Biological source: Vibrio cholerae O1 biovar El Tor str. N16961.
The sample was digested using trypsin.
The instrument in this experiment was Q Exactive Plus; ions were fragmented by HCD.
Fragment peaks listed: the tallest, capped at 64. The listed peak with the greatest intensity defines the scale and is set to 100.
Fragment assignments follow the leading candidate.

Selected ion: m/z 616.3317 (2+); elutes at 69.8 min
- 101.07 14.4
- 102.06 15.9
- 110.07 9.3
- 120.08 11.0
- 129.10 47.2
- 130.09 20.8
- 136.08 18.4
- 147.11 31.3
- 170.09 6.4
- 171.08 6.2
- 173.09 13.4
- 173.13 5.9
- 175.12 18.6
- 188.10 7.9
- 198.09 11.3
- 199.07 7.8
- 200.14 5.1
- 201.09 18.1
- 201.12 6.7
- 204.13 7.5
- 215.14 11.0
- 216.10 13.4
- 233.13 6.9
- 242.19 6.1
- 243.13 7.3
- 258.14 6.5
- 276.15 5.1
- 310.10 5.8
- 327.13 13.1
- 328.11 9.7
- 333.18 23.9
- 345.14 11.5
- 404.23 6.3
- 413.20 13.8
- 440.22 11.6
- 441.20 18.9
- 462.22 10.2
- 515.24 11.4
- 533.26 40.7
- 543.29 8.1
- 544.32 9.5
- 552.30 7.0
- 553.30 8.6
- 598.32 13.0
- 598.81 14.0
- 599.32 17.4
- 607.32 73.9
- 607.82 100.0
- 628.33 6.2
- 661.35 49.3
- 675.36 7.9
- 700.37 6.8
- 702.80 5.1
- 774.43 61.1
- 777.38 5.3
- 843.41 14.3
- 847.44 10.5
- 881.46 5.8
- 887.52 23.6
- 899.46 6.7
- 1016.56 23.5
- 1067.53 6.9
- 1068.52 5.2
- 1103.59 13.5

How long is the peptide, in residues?
It has 11 residues.

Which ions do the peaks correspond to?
{"101.07": "a_1", "102.06": "immonium E", "129.10": "y_1-H2O", "130.09": "y_1-NH3", "147.11": "y_1", "173.09": "internal AE-CO", "188.10": "a_2", "198.09": "b_2-H2O", "199.07": "b_2-NH3", "200.14": "internal KA", "201.09": "internal AE", "215.14": "internal EI-CO", "216.10": "b_2", "242.19": "internal LK", "243.13": "internal EI", "258.14": "y_2-H2O", "276.15": "y_2", "327.13": "b_3-H2O", "328.11": "b_3-NH3", "333.18": "y_3", "345.14": "b_3", "440.22": "b_4-H2O", "441.20": "b_4-NH3", "462.22": "y_4", "515.24": "y_5-H2O", "533.26": "y_5", "543.29": "y_10-H2O++", "552.30": "y_10++", "553.30": "b_5-H2O", "607.32": "prec-H2O++", "607.82": "prec-NH3++", "661.35": "y_6", "774.43": "y_7", "881.46": "b_8-H2O", "887.52": "y_8", "1016.56": "y_9", "1067.53": "b_10-H2O", "1068.52": "b_10-NH3", "1103.59": "y_10"}

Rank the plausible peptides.
QSEILKAEGEK
Chance of being right: 0.99

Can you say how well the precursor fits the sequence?
Against the calculated m/z of 616.3301, the error is +2.6 ppm.

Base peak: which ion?
Assignment for m/z 607.82: prec-NH3++, i.e. the whole peptide after loss of ammonia.

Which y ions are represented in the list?
y1, y2, y3, y4, y5, y6, y7, y8, y9 and y10.

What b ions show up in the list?
b2 and b3.